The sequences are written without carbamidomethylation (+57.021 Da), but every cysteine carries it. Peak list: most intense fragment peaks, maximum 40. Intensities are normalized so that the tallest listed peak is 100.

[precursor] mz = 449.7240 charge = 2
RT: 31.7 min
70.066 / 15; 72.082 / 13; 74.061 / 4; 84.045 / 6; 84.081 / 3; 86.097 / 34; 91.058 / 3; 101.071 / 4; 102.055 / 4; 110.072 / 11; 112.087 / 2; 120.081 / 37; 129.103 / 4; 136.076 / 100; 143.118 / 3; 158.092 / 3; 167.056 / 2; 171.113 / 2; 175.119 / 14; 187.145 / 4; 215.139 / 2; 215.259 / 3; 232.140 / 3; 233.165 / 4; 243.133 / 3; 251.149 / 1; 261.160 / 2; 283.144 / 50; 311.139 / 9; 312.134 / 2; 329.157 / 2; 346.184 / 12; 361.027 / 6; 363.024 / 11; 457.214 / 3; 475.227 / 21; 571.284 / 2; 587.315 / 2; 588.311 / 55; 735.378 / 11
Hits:
  YFLENGR (near certain, 99%)
Formula: C41H59N11O12
Theoretical neutral mass: 897.4345 Da
Precursor error: -1.1 ppm
Matched intensity: 80%
Neutral mass: 897.433 Da
Fragment ions: 84.045 [imm E-18], 86.097 [imm L/I], 102.055 [imm E], 112.087 [imm R-17], 120.081 [imm F], 136.076 [imm Y], 158.092 [y1-17], 175.119 [y1], 215.139 [internal-LE-28], 232.140 [y2], 233.165 [internal-FL-28], 243.133 [internal-LE], 261.160 [internal-FL], 283.144 [a2], 311.139 [b2], 329.157 [y3-17], 346.184 [y3], 457.214 [y4-18], 475.227 [y4], 571.284 [y5-17], 588.311 [y5], 735.378 [y6]

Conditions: Sampled organism(s): Frankia alni ACN14a. Recorded for this sample: strain: ACN14a. Proteolysis: trypsin. These spectra were measured on Q Exactive.